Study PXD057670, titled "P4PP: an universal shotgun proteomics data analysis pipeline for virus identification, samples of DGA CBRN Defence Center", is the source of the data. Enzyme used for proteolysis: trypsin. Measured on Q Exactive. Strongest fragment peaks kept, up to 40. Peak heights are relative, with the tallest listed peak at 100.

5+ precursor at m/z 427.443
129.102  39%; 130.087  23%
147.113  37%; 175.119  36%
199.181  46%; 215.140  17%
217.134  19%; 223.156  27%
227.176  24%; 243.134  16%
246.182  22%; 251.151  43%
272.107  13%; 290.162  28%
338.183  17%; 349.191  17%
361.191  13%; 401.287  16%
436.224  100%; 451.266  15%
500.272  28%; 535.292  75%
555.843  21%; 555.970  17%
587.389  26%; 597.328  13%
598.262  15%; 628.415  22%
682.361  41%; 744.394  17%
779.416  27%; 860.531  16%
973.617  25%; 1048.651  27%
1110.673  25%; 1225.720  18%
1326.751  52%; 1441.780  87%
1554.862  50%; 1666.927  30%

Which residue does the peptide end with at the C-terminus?
R, arginine.

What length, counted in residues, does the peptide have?
18 residues long.

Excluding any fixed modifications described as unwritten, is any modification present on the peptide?
No, none to report.

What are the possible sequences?
- HISLQLDTDHLTLLTTRR, 99%

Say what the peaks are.
y1 = 175.119, int. LT = 215.140, b4-H2O++ = 217.134, a2 = 223.156, b2 = 251.151, b3 = 338.183, b4 = 451.266, y9++ = 555.843, b13++ = 744.394, y7 = 860.531, y8 = 973.617, y9 = 1110.673, y11 = 1326.751, y12 = 1441.780, y13 = 1554.862
Likely co-fragmented peptide: ILESGPFVSCVK, 3+, precursor 426.90. Ions: y1 = 147.113, b2 = 227.176, y2 = 246.182, y3 = 349.191, y4 = 436.224, b5 = 500.272, y5 = 535.292, b6 = 597.328, y6 = 682.361, y7 = 779.416